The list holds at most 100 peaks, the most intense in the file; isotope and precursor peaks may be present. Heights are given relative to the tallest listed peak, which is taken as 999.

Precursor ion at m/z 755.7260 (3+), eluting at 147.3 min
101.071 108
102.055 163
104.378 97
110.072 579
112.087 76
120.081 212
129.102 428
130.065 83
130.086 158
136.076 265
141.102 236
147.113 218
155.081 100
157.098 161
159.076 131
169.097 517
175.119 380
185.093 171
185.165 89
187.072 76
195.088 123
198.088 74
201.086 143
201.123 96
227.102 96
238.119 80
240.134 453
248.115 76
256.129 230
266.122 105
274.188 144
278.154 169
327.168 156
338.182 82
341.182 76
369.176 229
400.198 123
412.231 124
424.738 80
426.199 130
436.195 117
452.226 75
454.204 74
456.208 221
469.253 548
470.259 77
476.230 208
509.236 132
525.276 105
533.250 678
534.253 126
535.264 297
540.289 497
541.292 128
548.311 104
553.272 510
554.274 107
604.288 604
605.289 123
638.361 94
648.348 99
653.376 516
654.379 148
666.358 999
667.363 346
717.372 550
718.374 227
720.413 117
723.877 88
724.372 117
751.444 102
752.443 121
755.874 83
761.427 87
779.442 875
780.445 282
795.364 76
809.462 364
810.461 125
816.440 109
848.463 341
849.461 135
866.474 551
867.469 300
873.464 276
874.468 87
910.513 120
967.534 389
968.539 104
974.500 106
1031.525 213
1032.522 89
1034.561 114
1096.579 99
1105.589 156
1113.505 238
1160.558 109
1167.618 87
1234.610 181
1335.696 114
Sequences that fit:
- HGASTVLISPAAEGTGVIAGGPM[+15.9949]R (0.99)
Modifications: oxidation on M23
Chemical formula: C96H161N29O32S
Bonds covered: 18 of 23
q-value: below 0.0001
From protein: Small ribosomal subunit protein uS5 (rpsE, Q7WRA6)
Precursor neutral mass: 2264.156 Da
Ion assignments:
- Imm-E, 102.055
- Imm-H, 110.072
- Imm-R-NH3, 112.087
- int. GV-CO, 129.102
- int. PA-CO, 141.102
- int. GP, 155.081
- int. GV, 157.098
- int. AS, 159.076
- int. PA, 169.097
- y1, 175.119
- int. SP, 185.093
- int. EG, 187.072
- b2, 195.088
- int. AE, 201.086
- int. TV, 201.123
- int. SPA-H2O, 238.119
- int. PAA, 240.134
- b3-H2O, 248.115
- int. SPA, 256.129
- b3, 266.122
- int. SPAA, 327.168
- int. PAAE, 369.176
- y4-CH4SO, 412.231
- b9-H2O++, 424.738
- int. PAAEG, 426.199
- b5-H2O, 436.195
- b5, 454.204
- y5-CH4SO, 469.253
- y5-CH4SO isotope, 470.259
- y4, 476.230
- a6, 525.276
- y5, 533.250
- y5 isotope, 534.253
- b6-H2O, 535.264
- y6-CH4SO, 540.289
- y6-CH4SO isotope, 541.292
- b6, 553.272
- b6 isotope, 554.274
- y6, 604.288
- y6 isotope, 605.289
- a7, 638.361
- b7-H2O, 648.348
- y7-CH4SO, 653.376
- y7-CH4SO isotope, 654.379
- b7, 666.358
- b7 isotope, 667.363
- y7, 717.372
- y7 isotope, 718.374
- a8, 751.444
- y8-CH4SO, 752.443
- b8-H2O, 761.427
- b8, 779.442
- b8 isotope, 780.445
- y9-CH4SO, 809.462
- y9-CH4SO isotope, 810.461
- y8, 816.440
- b9-H2O, 848.463
- b9-H2O isotope, 849.461
- b9, 866.474
- y9, 873.464
- y9 isotope, 874.468
- y10-CH4SO, 910.513
- y11-CH4SO, 967.534
- y11-CH4SO isotope, 968.539
- y10, 974.500
- y11, 1031.525
- y11 isotope, 1032.522
- b11, 1034.561
- y12-CH4SO, 1096.579
- b12, 1105.589
- y13-CH4SO, 1167.618
- y15-CH4SO, 1335.696

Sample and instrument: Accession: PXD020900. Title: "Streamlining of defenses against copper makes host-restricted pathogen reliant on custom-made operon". Species: Bordetella bronchiseptica. Sample conditions: material: cells; medium: Stainer-Scholte medium. Digestion: trypsin. MS/MS acquired on Q Exactive.